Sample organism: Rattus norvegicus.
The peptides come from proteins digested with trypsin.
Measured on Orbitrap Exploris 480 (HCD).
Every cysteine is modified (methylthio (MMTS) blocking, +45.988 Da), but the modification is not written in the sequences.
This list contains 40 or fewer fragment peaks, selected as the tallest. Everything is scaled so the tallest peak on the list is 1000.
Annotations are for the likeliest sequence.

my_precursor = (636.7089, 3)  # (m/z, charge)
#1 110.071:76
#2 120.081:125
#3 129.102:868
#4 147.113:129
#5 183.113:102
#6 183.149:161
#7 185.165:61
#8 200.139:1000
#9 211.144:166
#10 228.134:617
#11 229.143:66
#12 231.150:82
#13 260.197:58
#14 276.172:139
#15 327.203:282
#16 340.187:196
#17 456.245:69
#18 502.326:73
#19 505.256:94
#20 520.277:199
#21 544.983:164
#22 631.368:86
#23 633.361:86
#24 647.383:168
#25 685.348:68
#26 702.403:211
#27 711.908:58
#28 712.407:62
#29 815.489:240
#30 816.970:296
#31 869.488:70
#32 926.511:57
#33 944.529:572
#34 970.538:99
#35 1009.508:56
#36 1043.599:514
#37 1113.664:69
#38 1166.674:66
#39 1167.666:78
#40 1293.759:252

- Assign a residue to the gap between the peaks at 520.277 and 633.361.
  Subtraction gives 113.084, which matches the residue mass of leucine or isoleucine (L/I) (113.084).

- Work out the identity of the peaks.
  147.113 (y1) | 520.277 (y4) | 633.361 (y5) | 869.488 (y7) | 970.538 (y8) | 1293.759 (y11) | 647.383 (y11++) | 711.908 (y12++) | 544.983 (y14+++) | 276.172 (b2) | 712.407 (b6) | 816.970 (b14++) | 129.102 (y1-H2O) | 340.187 (internal-PLE) | 110.071 (imm. H) | 120.081 (imm. F)

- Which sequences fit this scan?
  KFPLEPLITHVLPFEK (confidence 99%)
Probable second peptide in the scan: NLVELAELELK, charge 2, m/z 635.87; its peaks: 228.134 (b2) | 260.197 (y2) | 327.203 (b3) | 456.245 (b4) | 502.326 (y4) | 631.368 (y5) | 702.403 (y6) | 815.489 (y7) | 944.529 (y8) | 1043.599 (y9)